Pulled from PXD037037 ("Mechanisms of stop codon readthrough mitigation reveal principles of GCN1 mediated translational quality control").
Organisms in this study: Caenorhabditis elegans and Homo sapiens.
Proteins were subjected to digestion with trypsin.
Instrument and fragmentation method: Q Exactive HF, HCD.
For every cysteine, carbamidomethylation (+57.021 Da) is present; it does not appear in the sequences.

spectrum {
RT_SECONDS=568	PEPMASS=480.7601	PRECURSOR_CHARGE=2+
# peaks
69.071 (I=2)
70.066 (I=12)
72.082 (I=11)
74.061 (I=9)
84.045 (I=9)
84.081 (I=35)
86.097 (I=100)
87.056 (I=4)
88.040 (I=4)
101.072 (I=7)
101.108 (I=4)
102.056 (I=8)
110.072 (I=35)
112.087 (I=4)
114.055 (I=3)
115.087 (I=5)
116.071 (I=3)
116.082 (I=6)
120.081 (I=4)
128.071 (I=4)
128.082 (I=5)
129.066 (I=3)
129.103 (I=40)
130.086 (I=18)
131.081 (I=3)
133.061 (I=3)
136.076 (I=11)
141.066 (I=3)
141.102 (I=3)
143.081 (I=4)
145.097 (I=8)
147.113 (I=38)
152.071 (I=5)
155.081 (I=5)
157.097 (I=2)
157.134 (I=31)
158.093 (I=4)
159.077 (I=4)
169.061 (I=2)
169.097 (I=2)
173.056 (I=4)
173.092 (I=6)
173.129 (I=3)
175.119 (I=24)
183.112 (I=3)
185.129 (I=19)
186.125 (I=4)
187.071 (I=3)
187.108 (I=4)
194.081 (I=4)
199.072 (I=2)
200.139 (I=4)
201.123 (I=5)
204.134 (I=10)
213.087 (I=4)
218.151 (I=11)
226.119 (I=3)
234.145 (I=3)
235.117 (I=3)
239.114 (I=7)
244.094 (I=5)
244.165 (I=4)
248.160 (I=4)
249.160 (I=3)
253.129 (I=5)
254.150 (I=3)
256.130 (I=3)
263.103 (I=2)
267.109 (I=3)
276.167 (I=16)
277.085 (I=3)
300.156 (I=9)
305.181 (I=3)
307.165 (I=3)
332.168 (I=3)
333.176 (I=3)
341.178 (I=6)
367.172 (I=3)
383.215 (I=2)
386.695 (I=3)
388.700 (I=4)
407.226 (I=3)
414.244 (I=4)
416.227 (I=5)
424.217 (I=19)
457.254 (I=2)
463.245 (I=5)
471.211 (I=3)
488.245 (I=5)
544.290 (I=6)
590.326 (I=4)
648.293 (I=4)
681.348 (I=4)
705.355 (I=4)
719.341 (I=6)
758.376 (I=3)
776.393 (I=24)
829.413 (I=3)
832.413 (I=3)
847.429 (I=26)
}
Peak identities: [(147.113, "y1"), (204.134, "y2"), (305.181, "y3"), (590.326, "y5"), (705.355, "y6"), (776.393, "y7"), (388.700, "y7++"), (847.429, "y8"), (424.217, "y8++"), (185.129, "b2"), (129.103, "y1-H2O"), (130.086, "y1-NH3"), (186.125, "y2-H2O"), (187.108, "y2-NH3"), (758.376, "y7-H2O"), (829.413, "y8-H2O"), (157.134, "a2"), (74.061, "imm. T"), (84.045, "imm. E-H2O"), (84.081, "imm. K-NH3"), (86.097, "imm. L/I"), (88.040, "imm. D"), (101.108, "imm. K"), (102.056, "imm. E"), (112.087, "imm. R-NH3")]
Possible identities:
* IAADRETGK | 99%
Theoretical neutral mass: 959.5036 Da | Precursor error: +2.1 ppm | Share of listed intensity explained: 52% | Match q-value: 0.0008 | Protein's organism: Caenorhabditis elegans | Order not fixed by the main ion series: R5-E6